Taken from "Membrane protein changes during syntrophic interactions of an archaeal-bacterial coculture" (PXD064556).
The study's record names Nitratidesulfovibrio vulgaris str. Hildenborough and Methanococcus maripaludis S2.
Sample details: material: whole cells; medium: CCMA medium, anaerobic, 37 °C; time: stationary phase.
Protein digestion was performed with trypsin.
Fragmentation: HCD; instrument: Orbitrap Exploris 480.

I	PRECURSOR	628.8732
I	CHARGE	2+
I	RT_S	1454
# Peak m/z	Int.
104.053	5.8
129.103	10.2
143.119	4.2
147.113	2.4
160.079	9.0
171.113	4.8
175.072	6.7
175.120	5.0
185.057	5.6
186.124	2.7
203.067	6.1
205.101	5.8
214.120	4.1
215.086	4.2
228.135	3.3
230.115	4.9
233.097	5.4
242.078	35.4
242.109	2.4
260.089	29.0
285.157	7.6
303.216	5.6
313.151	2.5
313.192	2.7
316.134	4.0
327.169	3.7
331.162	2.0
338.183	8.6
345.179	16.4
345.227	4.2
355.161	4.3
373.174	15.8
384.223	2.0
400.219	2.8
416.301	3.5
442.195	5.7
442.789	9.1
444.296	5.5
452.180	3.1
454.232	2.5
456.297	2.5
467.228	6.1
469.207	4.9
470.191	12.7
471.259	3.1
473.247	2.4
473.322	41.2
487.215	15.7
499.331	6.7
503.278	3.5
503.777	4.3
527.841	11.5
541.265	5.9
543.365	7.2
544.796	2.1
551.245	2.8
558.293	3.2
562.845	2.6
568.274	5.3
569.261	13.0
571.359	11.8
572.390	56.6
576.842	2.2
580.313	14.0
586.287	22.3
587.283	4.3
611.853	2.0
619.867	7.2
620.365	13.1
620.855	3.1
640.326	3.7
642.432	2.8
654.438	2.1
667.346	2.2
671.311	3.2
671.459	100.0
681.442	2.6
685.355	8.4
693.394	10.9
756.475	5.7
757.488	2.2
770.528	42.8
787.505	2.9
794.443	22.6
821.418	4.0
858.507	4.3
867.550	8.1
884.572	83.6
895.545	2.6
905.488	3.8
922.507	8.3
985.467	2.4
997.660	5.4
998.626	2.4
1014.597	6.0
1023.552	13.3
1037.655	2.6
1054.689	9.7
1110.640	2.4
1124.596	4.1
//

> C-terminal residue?
Lysine, symbol K.

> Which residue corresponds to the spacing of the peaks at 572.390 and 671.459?
A residue mass of 99.068, that of valine (V), matches the observed gap of 99.069.

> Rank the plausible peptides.
DSGLNVVVGLRK
Posterior probability: 99%

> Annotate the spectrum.
y6+ = 671.459, y8+ = 884.572, y5+ = 572.390, y7+ = 770.528, y4+ = 473.322, b3-H2O+ = 242.078, b3+ = 260.089, b6+ = 586.287, a4+ = 345.179, b4+ = 373.174, b5+ = 487.215, precursor-NH3++ = 620.365, b6-NH3+ = 569.261, b5-NH3+ = 470.191, y11++ = 571.359, y10++ = 527.841, y1-H2O+ = 129.103, y10+ = 1054.689, y8++ = 442.789, b7+ = 685.355, y8-NH3+ = 867.550, internal-GLN = 285.157, precursor-H2O++ = 619.867, a2+ = 175.072, y9++ = 499.331, b2+ = 203.067, y2+ = 303.216, b2-H2O+ = 185.057, y9+ = 997.660, b6-H2O+ = 568.274, b5-H2O+ = 469.207, internal-GL = 171.113, b4-H2O+ = 355.161, internal-GL-CO = 143.119, internal-NV = 214.120, y3+ = 416.301, internal-LN = 228.135, a6+ = 558.293, internal-NV-CO = 186.124, y11-NH3++ = 562.845, y10-NH3+ = 1037.655, y4-NH3+ = 456.297, b11+ = 1110.640, y1+ = 147.113, b7-H2O+ = 667.346, y6-NH3+ = 654.438, internal-GLNV = 384.223
Looks chimeric with: MTTQTIIEYR (2+), giving y1+ = 175.120, b2+ = 233.097, y2+ = 338.183, y3+ = 467.228, y4+ = 580.313, y5+ = 693.394, y6+ = 794.443, y7+ = 922.507, y8+ = 1023.552, y9+ = 1124.596